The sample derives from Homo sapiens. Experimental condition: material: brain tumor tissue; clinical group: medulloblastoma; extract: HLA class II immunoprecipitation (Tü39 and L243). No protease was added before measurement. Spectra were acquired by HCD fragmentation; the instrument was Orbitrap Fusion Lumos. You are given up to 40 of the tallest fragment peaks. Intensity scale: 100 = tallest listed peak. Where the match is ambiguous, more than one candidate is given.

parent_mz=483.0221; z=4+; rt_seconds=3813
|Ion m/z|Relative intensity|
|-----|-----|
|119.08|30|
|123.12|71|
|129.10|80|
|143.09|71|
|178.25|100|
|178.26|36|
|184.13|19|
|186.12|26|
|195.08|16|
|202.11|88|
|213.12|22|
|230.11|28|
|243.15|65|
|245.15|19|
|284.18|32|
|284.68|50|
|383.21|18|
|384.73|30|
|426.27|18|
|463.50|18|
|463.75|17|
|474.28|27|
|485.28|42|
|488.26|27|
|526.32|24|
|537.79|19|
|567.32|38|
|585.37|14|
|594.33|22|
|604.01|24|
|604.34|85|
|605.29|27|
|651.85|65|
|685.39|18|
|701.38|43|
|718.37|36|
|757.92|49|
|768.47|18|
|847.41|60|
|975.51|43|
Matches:
  TQGKIVDLVKELDRDTV: 99%
Formula: C83H145N23O29; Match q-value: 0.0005
Matched peaks: 651.85 = y11++, 847.41 = y7, 757.92 = y13++, 701.38 = y12++, 975.51 = y8, 567.32 = y15+++, 718.37 = y6, 230.11 = b2, 605.29 = y5, 488.26 = y8++, 594.33 = y10++, 537.79 = y9++